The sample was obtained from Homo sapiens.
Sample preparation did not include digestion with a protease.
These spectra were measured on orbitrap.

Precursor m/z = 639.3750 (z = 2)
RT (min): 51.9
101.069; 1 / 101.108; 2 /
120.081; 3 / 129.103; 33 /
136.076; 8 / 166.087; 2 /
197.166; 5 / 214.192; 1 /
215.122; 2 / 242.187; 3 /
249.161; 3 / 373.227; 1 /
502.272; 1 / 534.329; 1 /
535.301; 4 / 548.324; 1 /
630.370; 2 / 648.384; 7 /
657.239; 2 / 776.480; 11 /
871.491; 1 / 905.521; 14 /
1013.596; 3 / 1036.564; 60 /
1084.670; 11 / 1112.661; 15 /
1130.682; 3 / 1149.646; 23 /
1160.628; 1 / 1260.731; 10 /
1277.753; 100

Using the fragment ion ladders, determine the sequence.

The precursor ion (m/z 639.3750, charge 2+) has a neutral mass of 1276.735 Da.

The y ladder begins at 19.018 (water plus a proton) and is read from the C-terminus:
y1 166.087: +147.069 = F
y ion 535.301: +369.214 = an unresolved gap
y ion 648.384: +113.083 = L/I
y ion 776.480: +128.096 = K
y ion 905.521: +129.041 = E
y ion 1036.564: +131.043 = M
y ion 1149.646: +113.082 = L/I
MH+ exceeds the last y ion by 128.10, corresponding to K

b series, N-terminal end first, starting from the mass of a proton (1.007):
b2 242.187: +241.180 = a gap consistent with K + L/I
b3 373.227: +131.040 = M
b4 502.272: +129.045 = E
b5 630.370: +128.098 = K
b ion 1013.596: +383.226 = an unresolved gap
b ion 1112.661: +99.065 = V
Remainder from the last b ion to MH+ minus water: 147.07 = F

The complement of y 535.301 lies 270.15 from b 1013.596: a gap consistent with N + R

That gives KLMEKL[gap 270.15]VF; these steps do not settle the rest. Leu and Ile weigh the same, so both are written L.

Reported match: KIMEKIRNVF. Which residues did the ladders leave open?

RN accounts for the 270.15 gap (calc. 270.144).
Peptide mass: 1276.733 Da (calculated).

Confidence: 0.99
What each peak is: 101.108 -> a1+, 120.081 -> imm. F, 166.087 -> y1+, 214.192 -> a2+, 242.187 -> b2+, 373.227 -> b3+, 502.272 -> b4+, 535.301 -> y4+, 548.324 -> b9-NH3++, 630.370 -> b5+, 648.384 -> y5+, 776.480 -> y6+, 905.521 -> y7+, 1013.596 -> b8+, 1036.564 -> y8+, 1084.670 -> a9+, 1112.661 -> b9+, 1149.646 -> y9+